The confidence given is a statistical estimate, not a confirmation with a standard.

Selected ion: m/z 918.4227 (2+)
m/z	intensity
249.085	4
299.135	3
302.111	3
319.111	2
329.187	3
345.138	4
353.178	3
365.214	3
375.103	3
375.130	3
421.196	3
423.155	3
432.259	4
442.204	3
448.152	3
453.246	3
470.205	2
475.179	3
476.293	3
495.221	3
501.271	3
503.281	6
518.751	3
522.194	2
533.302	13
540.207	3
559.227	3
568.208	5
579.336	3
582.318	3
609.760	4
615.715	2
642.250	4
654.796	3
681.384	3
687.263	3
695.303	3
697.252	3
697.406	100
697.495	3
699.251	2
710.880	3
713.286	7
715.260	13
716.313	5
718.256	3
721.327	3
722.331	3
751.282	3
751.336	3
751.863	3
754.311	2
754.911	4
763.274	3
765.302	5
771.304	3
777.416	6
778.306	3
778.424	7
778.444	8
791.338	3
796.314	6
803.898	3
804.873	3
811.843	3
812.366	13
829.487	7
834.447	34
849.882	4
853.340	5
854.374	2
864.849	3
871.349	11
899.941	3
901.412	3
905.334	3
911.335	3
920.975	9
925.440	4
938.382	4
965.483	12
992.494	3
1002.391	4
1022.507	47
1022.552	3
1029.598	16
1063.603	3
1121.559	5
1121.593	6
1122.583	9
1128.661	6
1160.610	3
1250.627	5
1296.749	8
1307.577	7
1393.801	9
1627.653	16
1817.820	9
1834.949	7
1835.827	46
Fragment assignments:
- 533.30: y5
- 834.45: y8 +GPF
- 965.48: y9 +M
- 1022.51: y10 +G
- 1250.63: y12 +EV
- 423.16: b4
- 715.26: b6 +YE
- 871.35: b8 +VG
- 1002.39: b9 +M
- 568.21: b5-H2O
- 697.25: b6-H2O
- 796.31: b7-H2O
- 853.34: b8-H2O
- 687.26: a6
- 1835.83: prec
Top hit: M(+15.99)TSSYEVGMGPFGSITR
P(correct): 99%
Calculated mass: 1834.8230 Da; Share of listed intensity explained: 31%; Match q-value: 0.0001; Observed mass: 1834.831 Da

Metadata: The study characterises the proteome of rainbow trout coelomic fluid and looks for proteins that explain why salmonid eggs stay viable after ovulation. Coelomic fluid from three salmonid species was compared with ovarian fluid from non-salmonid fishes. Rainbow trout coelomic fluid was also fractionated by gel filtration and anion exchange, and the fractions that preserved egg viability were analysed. For digestion, trypsin was used. What were the spectra measured on? timsTOF Pro.